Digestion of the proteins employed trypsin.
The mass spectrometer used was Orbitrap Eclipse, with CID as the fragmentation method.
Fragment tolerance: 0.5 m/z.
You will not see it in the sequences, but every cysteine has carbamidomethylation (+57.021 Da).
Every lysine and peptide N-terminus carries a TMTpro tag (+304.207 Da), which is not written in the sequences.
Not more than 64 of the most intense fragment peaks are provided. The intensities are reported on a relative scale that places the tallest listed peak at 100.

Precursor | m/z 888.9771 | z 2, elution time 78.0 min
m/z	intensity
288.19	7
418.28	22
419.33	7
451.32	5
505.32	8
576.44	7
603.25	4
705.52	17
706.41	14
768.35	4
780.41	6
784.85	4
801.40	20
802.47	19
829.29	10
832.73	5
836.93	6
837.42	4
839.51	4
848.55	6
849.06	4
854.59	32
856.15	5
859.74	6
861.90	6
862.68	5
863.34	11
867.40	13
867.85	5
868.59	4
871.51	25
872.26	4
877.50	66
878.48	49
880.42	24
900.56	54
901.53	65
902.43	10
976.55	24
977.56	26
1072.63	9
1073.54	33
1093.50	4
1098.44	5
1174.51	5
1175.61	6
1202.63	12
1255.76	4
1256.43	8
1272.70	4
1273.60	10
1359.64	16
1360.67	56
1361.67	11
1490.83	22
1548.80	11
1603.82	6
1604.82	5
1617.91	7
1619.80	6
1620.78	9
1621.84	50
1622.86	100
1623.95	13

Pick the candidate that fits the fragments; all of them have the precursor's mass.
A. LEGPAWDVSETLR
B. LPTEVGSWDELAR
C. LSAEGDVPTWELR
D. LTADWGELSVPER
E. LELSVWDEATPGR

Choice C (LSAEGDVPTWELR). Ion matches (b and y): 4 for A, 5 for B, 16 for C, 5 for D and 2 for E.

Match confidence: 99%
Matched peaks: y(2) 288.19 | b(1) 418.28 | b(1) iso1 419.33 | b(2) 505.32 | b(3) 576.44 | y(4) 603.25 | b(4) 705.52 | y(6) 801.40 | b(6) 877.50 | y(7) 900.56 | b(7) 976.55 | y(9) 1072.63 | b(8) 1073.54 | b(9) 1174.51 | y(11) 1272.70 | y(12) 1359.64 | b(10) 1360.67 | b(10) iso1 1361.67